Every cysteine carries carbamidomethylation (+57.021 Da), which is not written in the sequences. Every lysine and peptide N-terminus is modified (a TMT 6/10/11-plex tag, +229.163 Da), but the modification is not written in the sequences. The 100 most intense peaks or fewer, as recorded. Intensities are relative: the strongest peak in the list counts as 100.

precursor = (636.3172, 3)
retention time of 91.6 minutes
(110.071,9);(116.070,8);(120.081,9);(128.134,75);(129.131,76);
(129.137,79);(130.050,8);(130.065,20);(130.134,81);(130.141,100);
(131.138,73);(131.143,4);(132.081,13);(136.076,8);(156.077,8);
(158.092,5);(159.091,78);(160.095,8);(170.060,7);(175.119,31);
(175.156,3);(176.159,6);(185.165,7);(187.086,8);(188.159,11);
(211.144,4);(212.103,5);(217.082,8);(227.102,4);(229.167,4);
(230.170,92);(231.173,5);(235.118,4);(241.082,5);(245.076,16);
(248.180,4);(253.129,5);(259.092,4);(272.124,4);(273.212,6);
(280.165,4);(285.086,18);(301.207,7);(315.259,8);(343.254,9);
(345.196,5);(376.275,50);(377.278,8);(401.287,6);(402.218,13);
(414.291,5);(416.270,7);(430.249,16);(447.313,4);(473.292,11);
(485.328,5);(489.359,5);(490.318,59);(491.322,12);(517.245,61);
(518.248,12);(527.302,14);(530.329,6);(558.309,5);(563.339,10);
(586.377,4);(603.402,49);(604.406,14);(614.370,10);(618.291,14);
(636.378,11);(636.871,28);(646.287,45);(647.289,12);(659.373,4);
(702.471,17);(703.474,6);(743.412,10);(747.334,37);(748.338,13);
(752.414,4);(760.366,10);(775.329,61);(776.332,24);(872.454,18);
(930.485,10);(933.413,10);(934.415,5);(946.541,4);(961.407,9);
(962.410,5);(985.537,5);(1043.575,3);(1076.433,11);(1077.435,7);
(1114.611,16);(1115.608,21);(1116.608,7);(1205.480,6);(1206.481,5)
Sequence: GDDEEWN[Deamidated]EVLNK (very strong)
Mods: deamidation on N7
Calculated mass: 1905.9362 Da
Explained intensity: 75%
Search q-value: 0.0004
Species: Homo sapiens
Residues the ladder does not order: G1-D2
Peak assignments: 130.141 reporter ion, 230.170 cleaved tag, 130.134 reporter ion, 129.137 reporter ion, 159.091 imm. W, 129.131 reporter ion, 128.134 reporter ion, 131.138 reporter ion, 775.329 b5, 517.245 b3, 490.318 y2, 376.275 y1, 603.402 y3, 646.287 b4, 747.334 a5, 776.332 b5+i, 1115.608 y7-H2O+i, 702.471 y4, 245.076 int. DE, 1114.611 y7-H2O, 618.291 a4, 604.406 y3+i, 402.218 b2, 748.338 a5+i, 647.289 b4+i, 491.322 y2+i, 518.248 b3+i, 1076.433 b7, 473.292 y2-NH3, 933.413 a6, 961.407 b6, 217.082 int. DE-CO, 160.095 imm. W+i, 377.278 y1+i, 1077.435 b7+i, 1116.608 y7-H2O+2i, 1205.480 b8, 703.474 y4+i, 934.415 a6+i, 231.173 cleaved tag+i, 241.082 int. EE-H2O, 962.410 b6+i, 1206.481 b8+i, 586.377 y3-NH3, 946.541 y6, 259.092 int. EE, 131.143 reporter ion

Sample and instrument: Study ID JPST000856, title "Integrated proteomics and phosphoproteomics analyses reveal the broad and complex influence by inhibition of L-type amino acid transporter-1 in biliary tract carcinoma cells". Organism of origin: Homo sapiens. Sample conditions: strain: KKU-213; material: biliary tract cancer cells; extract: whole proteome. Proteolytic enzyme: trypsin. The instrument was Q Exactive.